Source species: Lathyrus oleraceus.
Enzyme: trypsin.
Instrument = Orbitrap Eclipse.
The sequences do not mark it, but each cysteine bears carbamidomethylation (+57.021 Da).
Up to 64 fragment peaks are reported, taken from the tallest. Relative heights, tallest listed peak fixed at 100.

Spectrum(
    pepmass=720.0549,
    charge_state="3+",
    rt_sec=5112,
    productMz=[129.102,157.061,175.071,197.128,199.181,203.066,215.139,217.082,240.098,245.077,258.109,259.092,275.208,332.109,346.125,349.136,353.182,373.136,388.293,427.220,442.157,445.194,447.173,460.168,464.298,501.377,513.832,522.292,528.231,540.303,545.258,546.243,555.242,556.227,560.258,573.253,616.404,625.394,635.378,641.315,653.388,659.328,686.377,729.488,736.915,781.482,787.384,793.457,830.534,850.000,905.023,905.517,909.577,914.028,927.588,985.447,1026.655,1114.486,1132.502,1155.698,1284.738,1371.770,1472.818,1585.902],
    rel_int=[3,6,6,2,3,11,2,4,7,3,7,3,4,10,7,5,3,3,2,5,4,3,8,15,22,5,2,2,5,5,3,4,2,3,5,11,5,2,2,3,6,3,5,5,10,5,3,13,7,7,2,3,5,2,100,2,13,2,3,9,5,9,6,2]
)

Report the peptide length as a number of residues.
The peptide is 19 residues long.

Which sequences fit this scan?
{"SDEQILTSEEVPTIDLLKK": "99%"}

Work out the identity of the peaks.
129.10: y1-H2O
175.07: a2
197.13: internal VP
203.07: b2
215.14: internal LT
217.08: internal SE
240.10: internal EQ-H2O
245.08: internal DE
258.11: internal EQ
259.09: internal EE
275.21: y2
332.11: b3
346.13: internal SEE
373.14: internal DEQ
388.29: y3
427.22: internal EVPT
442.16: b4-H2O
445.19: internal SEEV
447.17: internal TSEE
460.17: b4
464.30: y8^2+
501.38: y4
513.83: y9^2+
540.30: internal PTIDL
545.26: a5
555.24: b5-H2O
556.23: b5-NH3
573.25: b5
616.40: y5
653.39: internal PTIDLL
729.49: y6
736.92: y13^2+
787.38: b7
793.46: y14^2+
830.53: y7
850.00: y15^2+
905.02: y16-H2O^2+
905.52: y16-NH3^2+
909.58: y8-H2O
914.03: y16^2+
927.59: y8
985.45: b9-H2O
1026.66: y9
1114.49: b10-H2O
1132.50: b10
1155.70: y10
1284.74: y11
1371.77: y12
1472.82: y13
1585.90: y14

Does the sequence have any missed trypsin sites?
Missed after K18; count 1.

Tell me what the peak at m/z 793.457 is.
The peak at m/z 793.457 is assigned to y14^2+, which represents the last 14 residues (LTSEEVPTIDLLKK), charge 2+.